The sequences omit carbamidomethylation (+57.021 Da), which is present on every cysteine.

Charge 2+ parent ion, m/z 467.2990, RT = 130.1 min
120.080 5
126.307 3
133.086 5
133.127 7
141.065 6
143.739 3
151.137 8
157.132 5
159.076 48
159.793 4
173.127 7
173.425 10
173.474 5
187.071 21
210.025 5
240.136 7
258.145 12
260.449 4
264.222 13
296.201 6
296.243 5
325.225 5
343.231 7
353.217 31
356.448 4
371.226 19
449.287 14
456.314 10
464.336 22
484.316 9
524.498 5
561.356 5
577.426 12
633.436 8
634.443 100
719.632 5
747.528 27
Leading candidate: DAIGISLLK(+4.03)
Conf.: 0.99
Alternative assignments: nothing close
Modified residues: a SILAC label on K9
Elemental formula: C42H72[2H]4N10O13
Calculated mass: 932.5844 Da
Precursor error: -1.1 ppm
Intensity explained: 62%
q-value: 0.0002
Organism: Homo sapiens
Residues whose order the peaks leave open: D1-A2, S6-L7
Fragment assignments:
133.127  y1-H2O
151.137  y1
159.076  a2
187.071  b2
258.145  internal-GIS
264.222  y2
371.226  internal-IGIS
464.336  y4
577.426  y5
634.443  y6
747.528  y7

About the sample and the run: This one is from Homo sapiens. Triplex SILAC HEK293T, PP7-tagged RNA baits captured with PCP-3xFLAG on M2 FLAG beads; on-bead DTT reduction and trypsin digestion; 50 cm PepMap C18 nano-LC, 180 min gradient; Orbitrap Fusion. Recorded for this sample: strain: HEK293T; material: cells; extract: FLAG pull-down of PP7-tagged RNA. Proteins were proteolysed with trypsin. Spectra were recorded on Orbitrap Fusion using HCD fragmentation.